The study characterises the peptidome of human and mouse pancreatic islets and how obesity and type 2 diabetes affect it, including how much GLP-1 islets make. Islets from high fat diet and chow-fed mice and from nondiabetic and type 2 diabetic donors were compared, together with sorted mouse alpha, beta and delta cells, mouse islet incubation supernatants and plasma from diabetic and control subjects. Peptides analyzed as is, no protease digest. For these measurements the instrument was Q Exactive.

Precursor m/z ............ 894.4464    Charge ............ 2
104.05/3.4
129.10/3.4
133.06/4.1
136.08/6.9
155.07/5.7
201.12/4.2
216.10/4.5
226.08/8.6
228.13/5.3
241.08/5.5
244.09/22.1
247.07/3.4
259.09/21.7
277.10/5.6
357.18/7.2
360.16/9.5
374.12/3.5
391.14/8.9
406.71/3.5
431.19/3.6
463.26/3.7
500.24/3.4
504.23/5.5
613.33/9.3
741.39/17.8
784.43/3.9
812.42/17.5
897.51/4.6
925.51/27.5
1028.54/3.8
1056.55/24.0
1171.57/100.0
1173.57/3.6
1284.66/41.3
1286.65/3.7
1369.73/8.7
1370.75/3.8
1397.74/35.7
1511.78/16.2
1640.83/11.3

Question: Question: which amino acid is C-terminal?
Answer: Glutamate, symbol E.

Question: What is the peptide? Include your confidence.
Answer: {"DDRLLQALMDILNEE": "99%"}

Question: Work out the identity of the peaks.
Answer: b10 at 1171.57, b11 at 1284.66, b12 at 1397.74, b8 at 925.51, b9 at 1056.55, internal-NE at 244.09, y2-H2O at 259.09, b6 at 741.39, b7 at 812.42, b13 at 1511.78, b14 at 1640.83, internal-LMD at 360.16, b5 at 613.33, y3 at 391.14, internal-NE-H2O at 226.08, internal-LNE at 357.18, y2 at 277.10, y4 at 504.23, internal-LN at 228.13, a8 at 897.51, internal-NE-CO at 216.10, a7 at 784.43, b8++ at 463.26, internal-ALMD at 431.19, y3-NH3 at 374.12, b7++ at 406.71, internal-MD at 247.07, b4 at 500.24, M immonium at 104.05

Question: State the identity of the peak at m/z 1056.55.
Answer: The ion observed at m/z 1056.55 is b9. It represents the first 9 residues (DDRLLQALM), charge 1+.